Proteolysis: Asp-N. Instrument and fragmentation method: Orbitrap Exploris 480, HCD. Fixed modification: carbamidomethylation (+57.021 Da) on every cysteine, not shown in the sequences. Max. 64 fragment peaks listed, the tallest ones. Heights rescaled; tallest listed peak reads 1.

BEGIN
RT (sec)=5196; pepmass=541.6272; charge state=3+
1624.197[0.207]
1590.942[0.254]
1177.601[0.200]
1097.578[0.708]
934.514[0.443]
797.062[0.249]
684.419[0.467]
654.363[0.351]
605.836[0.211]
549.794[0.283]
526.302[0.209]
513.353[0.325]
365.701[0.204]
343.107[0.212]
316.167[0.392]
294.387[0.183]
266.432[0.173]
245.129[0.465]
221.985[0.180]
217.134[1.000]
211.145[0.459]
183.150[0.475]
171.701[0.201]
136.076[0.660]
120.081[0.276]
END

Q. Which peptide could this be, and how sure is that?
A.
1) PFAPLYSYGNPKRI [0.99]

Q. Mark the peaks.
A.
* 120.081 = imm F
* 136.076 = imm Y
* 183.150 = PL-CO internal
* 211.145 = PL internal
* 217.134 = a2
* 245.129 = b2
* 316.167 = b3
* 513.353 = y4
* 526.302 = b5
* 605.836 = y10 2+
* 654.363 = y11 2+
* 684.419 = y6
* 934.514 = y8
* 1097.578 = y9

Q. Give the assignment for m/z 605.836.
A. That peak, m/z 605.836, is y10 2+: the last 10 residues (LYSYGNPKRI), charge 2+.

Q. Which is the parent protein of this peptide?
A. Eukaryotic translation initiation factor 3 subunit D (LOC113492047, A0A7E5VA16), residues 540 to 553.

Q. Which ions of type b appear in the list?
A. b2, b3 and b5.

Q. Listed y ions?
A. y4, y6, y8, y9, y10 and y11.